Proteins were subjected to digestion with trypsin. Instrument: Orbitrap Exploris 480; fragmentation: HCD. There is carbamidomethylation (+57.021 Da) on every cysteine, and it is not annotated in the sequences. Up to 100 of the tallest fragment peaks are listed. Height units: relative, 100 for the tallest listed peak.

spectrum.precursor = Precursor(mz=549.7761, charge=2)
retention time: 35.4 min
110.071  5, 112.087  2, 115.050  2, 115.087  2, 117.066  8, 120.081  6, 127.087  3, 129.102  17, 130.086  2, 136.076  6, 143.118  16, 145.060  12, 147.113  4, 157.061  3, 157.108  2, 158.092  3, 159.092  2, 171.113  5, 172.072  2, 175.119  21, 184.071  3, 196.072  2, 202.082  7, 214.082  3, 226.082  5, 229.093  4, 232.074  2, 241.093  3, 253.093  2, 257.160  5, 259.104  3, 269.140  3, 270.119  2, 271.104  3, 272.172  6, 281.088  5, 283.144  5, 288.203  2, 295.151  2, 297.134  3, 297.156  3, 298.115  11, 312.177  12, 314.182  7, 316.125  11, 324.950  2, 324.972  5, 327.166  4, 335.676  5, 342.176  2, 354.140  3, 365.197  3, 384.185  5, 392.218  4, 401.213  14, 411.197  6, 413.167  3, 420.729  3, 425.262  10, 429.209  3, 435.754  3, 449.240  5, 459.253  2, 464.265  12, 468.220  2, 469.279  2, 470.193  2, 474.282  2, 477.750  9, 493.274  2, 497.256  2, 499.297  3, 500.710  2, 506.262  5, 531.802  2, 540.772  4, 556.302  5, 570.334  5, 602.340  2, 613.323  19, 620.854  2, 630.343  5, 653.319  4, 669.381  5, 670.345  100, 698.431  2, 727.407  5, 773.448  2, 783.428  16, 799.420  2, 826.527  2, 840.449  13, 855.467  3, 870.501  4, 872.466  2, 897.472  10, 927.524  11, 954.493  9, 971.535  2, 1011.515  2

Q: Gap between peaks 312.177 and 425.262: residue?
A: Observed 113.085, residue mass 113.084, matched to leucine or isoleucine (L/I).

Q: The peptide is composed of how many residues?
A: Residue count: 12.

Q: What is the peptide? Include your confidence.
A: SGGGGLGGMLHR 99%

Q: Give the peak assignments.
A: 110.071 (imm. H), 112.087 (imm. R-NH3), 115.050 (internal GG), 117.066 (a2), 143.118 (internal GL-CO), 145.060 (b2), 157.108 (y1-H2O), 158.092 (y1-NH3), 171.113 (internal GL), 172.072 (internal GGG), 175.119 (y1), 184.071 (b3-H2O), 202.082 (b3), 229.093 (internal GGGG), 241.093 (b4-H2O), 259.104 (b4), 295.151 (y2-NH3), 298.115 (b5-H2O), 312.177 (y2), 316.125 (b5), 327.166 (y6-NH3++), 335.676 (y6++), 392.218 (y7++), 401.213 (a6), 411.197 (b6-H2O), 420.729 (y8++), 425.262 (y3), 429.209 (b6), 449.240 (y9++), 468.220 (b7-H2O), 477.750 (y10++), 506.262 (y11++), 540.772 (precursor-H2O++), 556.302 (y4), 613.323 (y5), 653.319 (y6-NH3), 670.345 (y6), 783.428 (y7), 840.449 (y8), 897.472 (y9), 954.493 (y10), 1011.515 (y11)